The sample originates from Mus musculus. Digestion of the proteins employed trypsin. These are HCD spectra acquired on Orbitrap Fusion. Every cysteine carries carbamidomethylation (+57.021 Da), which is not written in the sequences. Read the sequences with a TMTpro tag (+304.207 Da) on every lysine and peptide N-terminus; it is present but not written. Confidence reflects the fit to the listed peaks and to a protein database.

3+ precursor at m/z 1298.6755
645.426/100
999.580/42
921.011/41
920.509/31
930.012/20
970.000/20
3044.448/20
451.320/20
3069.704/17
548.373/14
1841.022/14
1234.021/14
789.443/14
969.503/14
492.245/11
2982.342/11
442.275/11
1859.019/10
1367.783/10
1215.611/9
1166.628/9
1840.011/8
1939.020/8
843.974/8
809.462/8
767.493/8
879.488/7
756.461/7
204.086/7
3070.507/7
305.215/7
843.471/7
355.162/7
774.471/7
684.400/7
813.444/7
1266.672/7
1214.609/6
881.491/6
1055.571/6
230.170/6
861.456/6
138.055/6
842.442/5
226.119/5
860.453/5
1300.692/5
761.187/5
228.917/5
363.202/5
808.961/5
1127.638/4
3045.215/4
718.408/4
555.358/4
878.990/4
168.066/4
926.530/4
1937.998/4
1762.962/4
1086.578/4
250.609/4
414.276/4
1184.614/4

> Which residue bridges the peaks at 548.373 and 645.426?
The interval measures 97.053 and matches proline (P), residue mass 97.053.

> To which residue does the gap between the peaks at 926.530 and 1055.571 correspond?
Peak-to-peak difference 129.041; matches glutamate (E), residue mass 129.043.

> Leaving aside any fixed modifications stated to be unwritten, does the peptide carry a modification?
Yes (phosphorylation on S9 and phosphorylation on T11).

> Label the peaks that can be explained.
226.119,internal PQ
305.215,intact tag
355.162,internal PQE
363.202,internal PPPA
414.276,a1
442.275,b1
451.320,y1
492.245,internal PPPAE
548.373,y2
555.358,b2
645.426,y3
684.400,b3
756.461,y4-18
774.471,y4
808.961,b8^2+
809.462,b8^2+ 13C
813.444,b4
843.471,b9-98^2+
843.974,b9-98^2+ 13C
878.990,b10-98^2+
879.488,b10-98^2+ 13C
881.491,y14^2+
921.011,y15-18^2+
926.530,b5
930.012,y15^2+
969.503,b11-98^2+
970.000,b11-98^2+ 13C
999.580,y6
1055.571,b6
1184.614,b7
1367.783,y10
1841.022,y15-18
1859.019,y15
1937.998,b11-98

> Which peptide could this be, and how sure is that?
HLEELEEKS[Phospho]AT[Phospho]PPPAEPASLPQEPPK (0.99)

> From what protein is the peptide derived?
Ras GTPase-activating protein-binding protein 2 (G3bp2, P97379), residues 217 to 242.